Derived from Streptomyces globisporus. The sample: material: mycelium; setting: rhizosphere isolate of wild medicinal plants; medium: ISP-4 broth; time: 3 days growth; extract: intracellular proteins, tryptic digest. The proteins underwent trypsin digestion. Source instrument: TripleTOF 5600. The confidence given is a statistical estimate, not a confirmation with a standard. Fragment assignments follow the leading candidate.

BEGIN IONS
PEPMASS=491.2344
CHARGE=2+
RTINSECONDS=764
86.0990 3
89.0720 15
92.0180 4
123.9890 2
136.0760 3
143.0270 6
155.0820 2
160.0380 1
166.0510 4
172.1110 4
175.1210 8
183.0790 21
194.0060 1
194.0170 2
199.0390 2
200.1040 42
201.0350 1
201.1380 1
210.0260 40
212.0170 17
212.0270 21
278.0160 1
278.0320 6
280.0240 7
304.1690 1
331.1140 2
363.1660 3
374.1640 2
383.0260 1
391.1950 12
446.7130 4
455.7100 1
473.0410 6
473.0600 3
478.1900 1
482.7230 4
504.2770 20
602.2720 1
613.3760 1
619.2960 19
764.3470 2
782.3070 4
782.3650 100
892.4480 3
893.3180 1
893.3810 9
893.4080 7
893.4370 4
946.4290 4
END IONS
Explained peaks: 175.12 (y1), 391.20 (y3), 504.28 (y4), 619.30 (y5), 782.37 (y6), 455.71 (y7++), 200.10 (b2), 363.17 (b3), 478.19 (b4), 374.16 (y3-NH3), 602.27 (y5-NH3), 764.35 (y6-H2O), 893.41 (y7-NH3), 446.71 (y7-H2O++), 183.08 (b2-NH3), 172.11 (a2), 482.72 (prec-NH3++), 86.10 (immonium L/I), 136.08 (immonium Y)
Peptide: AQYDISER, almost certain
PTMs: none | Calculated mass: 980.4563 Da | Share of listed intensity explained: 60% | Protein match: Small ribosomal subunit protein uS4 (rpsD, A0A423UTC8) | Species: Streptomyces globisporus | Measured neutral mass: 980.454 Da | Stretches of unproven order: S6-E7